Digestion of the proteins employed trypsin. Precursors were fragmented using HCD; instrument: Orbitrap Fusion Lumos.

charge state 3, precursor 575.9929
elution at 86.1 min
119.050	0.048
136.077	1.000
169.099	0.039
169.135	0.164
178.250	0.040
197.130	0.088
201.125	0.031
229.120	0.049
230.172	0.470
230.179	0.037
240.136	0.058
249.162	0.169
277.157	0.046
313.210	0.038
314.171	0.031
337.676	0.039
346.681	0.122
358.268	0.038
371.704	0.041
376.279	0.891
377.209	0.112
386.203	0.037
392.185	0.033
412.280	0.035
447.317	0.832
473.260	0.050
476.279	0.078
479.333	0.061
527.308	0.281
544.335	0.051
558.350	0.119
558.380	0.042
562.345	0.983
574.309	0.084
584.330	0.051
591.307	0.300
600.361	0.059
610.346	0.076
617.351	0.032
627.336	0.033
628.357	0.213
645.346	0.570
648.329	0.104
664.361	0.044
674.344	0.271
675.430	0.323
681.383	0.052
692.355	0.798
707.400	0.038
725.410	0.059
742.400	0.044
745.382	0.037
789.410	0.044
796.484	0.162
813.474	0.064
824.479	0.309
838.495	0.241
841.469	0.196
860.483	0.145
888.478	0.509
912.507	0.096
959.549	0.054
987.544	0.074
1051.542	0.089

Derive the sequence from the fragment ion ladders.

Precursor m/z = 575.9929, charge = 3+, neutral mass = 1724.957 Da.

From the C-terminus, the y series, with water plus one proton (19.018) as its origin:
y1 376.279: +357.261 = K(+229.16)
y2 447.317: +71.038 = A
y3 562.345: +115.028 = a gap consistent with D
y4 675.430: +113.085 = L/I
y5 838.495: +163.065 = Y
The gap from the last y ion to the whole peptide (MH+) is 887.47, which corresponds to a stretch that the mass alone does not identify

b series, N-terminal residue first, counted from a proton (1.007):
b1 377.209: +376.202 = M(+15.99) with the terminal +229.16
b2 476.279: +99.070 = V
b3 591.307: +115.028 = D
b4 692.355: +101.048 = T
b5 789.410: +97.055 = P
b6 888.478: +99.068 = V
b7 1051.542: +163.064 = Y

What the steps support is [+229.1629]-M[+15.9949]VDTPVYL(115.028 Da)AK[+229.1629]; they leave the rest open. Mass does not tell L from I, so L stands for either.

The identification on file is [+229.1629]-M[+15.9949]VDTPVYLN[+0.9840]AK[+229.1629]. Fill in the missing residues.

N[+0.9840] accounts for the 115.028 gap (calc. 115.027).
Calculated mass 1724.942 Da; observed 1724.957 Da.

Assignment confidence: 99%
Explained peaks: Y immonium (136.08), internal PV-CO (169.14), internal PV (197.13), internal LN[+0.9840]-CO (201.13), internal LN[+0.9840] (229.12), whole tag (230.17), internal YL-CO (249.16), internal YL (277.16), y1-H2O (358.27), y1 (376.28), b1 (377.21), internal YLN[+0.9840] (392.19), b2-CH4SO (412.28), y2 (447.32), b2 (476.28), b3-CH4SO (527.31), y3-H2O (544.34), y3 (562.35), b3 (591.31), b4-CH4SO (628.36), a4 (664.36), b4-H2O (674.34), y4 (675.43), b4 (692.36), b5-CH4SO (725.41), b5 (789.41), b6-CH4SO (824.48), y5 (838.50), a6 (860.48), b6 (888.48), b7-CH4SO (987.54), b7 (1051.54)